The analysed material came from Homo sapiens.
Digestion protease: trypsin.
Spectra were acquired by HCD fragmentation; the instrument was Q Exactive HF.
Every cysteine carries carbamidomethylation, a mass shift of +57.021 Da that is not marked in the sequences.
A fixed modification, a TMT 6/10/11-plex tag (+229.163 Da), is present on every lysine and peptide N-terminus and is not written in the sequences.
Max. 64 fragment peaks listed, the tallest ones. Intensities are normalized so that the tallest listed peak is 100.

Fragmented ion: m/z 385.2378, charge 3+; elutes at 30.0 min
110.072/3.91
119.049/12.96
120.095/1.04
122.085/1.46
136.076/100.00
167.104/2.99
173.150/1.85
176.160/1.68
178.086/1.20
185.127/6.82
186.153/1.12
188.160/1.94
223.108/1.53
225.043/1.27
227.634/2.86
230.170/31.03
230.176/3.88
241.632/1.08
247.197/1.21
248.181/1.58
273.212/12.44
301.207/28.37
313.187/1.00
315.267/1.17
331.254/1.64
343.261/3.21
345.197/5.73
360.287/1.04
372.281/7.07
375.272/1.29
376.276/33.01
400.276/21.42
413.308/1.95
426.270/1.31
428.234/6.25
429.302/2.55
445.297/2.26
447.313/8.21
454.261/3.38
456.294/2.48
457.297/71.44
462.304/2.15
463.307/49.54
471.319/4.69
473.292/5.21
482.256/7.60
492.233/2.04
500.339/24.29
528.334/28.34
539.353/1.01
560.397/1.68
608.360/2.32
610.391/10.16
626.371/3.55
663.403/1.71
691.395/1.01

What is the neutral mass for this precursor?
1152.692 Da, which is the difference m/z − 1.00728 multiplied by 3.

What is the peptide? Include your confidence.
AVGAYSK (prob. 0.99)

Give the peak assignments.
136.076 → Imm-Y
230.170 → whole tag
273.212 → a1
301.207 → b1
372.281 → a2
376.276 → y1
400.276 → b2
429.302 → a3
445.297 → y2-H2O
457.297 → b3
463.307 → y2
500.339 → a4
528.334 → b4
608.360 → y3-H2O
626.371 → y3
663.403 → a5
691.395 → b5

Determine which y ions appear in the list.
y1, y2 and y3.